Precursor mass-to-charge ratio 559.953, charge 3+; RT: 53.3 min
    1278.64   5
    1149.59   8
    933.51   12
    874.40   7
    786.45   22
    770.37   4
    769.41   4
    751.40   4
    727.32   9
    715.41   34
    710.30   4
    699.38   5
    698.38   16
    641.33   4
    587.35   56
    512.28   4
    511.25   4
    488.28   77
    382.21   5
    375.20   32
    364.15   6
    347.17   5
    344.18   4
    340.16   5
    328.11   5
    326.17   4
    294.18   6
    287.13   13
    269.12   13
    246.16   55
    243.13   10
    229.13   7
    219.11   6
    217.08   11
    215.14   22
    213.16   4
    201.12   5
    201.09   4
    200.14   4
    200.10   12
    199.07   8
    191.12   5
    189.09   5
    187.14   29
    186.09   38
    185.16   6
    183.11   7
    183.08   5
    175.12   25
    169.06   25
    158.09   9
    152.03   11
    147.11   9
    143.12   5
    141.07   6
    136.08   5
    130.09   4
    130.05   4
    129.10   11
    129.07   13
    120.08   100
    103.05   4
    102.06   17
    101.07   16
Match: not identified
Observed mass: 1676.837 Da

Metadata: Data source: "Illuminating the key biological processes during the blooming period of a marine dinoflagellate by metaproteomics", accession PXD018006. Biological source: Prorocentrum donghaiense. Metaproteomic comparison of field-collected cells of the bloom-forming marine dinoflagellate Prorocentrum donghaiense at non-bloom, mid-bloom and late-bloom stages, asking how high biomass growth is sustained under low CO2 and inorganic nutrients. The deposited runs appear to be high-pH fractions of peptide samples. The sample: material: cells (field phytoplankton); setting: coastal sea, dinoflagellate bloom area; extract: tryptic peptides, high-pH reversed-phase fraction. The proteins had been digested by trypsin. Spectra from Q Exactive HF, fragmentation method HCD.